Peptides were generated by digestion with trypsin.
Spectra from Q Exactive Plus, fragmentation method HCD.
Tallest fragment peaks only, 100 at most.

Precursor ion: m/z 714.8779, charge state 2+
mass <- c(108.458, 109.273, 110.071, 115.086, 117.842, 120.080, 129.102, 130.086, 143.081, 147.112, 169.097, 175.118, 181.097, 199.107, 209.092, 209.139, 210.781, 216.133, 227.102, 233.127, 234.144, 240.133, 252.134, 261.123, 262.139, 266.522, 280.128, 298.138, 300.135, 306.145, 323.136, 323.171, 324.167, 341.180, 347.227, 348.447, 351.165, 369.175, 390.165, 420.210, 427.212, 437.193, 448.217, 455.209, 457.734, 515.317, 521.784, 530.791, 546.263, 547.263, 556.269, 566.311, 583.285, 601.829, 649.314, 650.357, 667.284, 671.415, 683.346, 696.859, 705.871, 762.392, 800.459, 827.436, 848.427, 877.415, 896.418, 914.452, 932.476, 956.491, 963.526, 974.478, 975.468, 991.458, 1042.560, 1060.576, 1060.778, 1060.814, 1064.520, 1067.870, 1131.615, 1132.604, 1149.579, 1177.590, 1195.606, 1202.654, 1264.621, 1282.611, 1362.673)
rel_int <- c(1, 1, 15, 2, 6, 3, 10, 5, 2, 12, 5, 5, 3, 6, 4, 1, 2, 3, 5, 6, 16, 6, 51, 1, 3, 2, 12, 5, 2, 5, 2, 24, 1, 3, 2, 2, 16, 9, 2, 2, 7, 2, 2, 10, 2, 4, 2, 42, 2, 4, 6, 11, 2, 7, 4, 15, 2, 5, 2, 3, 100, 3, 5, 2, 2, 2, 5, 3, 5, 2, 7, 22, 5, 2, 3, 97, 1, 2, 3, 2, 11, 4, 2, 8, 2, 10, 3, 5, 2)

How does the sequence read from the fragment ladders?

Precursor m/z 714.8779, charge 2+, neutral mass 1427.741 Da.

y series read C-terminus first; origin at water plus a proton (19.018):
y1 147.112: +128.094 = K
y2 234.144: +87.032 = S
y3 347.227: +113.083 = L/I
y5 515.317: +168.090 = a gap (could be A + P, in either order)
y6 671.415: +156.098 = R
y7 800.459: +129.044 = E
y8 963.526: +163.067 = Y
y9 1060.576: +97.050 = P
y10 1131.615: +71.039 = A
y11 1202.654: +71.039 = A
Taking the last y ion from MH+ leaves 226.09 = a gap (could be E + P, in either order)

From the N-terminus, the b series, with one proton (1.007) as its origin:
b2 227.102: +226.095 = a gap (could be E + P, in either order)
b3 298.138: +71.036 = A
b4 369.175: +71.037 = A
b ion 1195.606: +826.431 = a gap, left open
Last b -> MH+ - H2O (whole peptide): 215.13 = a gap (could be K + S, in either order)

Sequence with mass gaps: [gap 226.095]AAPYER[gap 168.090]LSK. L = Leu or Ile.

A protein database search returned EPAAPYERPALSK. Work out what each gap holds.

Gap 226.095 -> EP (226.095)
Gap 168.090 -> PA (168.090)
The peptide's calculated mass is 1427.741 Da.

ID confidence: near certain
Marked peaks: 705.87: parent-H2O^2; 1060.58: y9; 530.79: y9^2; 234.14: y2; 351.17: b4-H2O; 650.36: y12^2; 147.11: y1; 280.13: b3-H2O; 1131.62: y10; 566.31: y10^2; 129.10: y1-H2O; 1202.65: y11; 369.18: b4; 1177.59: b11-H2O; 963.53: y8; 601.83: y11^2; 240.13: PAA internal; 199.11: a2; 233.13: PY-CO internal; 298.14: b3; 130.09: y1-NH3; 800.46: y7; 227.10: b2; 169.10: PA internal; 671.42: y6; 896.42: b8-H2O; 515.32: y5; 209.09: b2-H2O; 1042.56: y9-H2O; 216.13: y2-H2O; 1264.62: b12-H2O; 341.18: a4; 1064.52: b10-H2O; 347.23: y3; 546.26: PYER internal; 521.78: y9-H2O^2; 390.17: PYE internal; 1195.61: b11; 143.08: AA internal; 448.22: b5-H2O; 115.09: AA-CO internal; 261.12: PY internal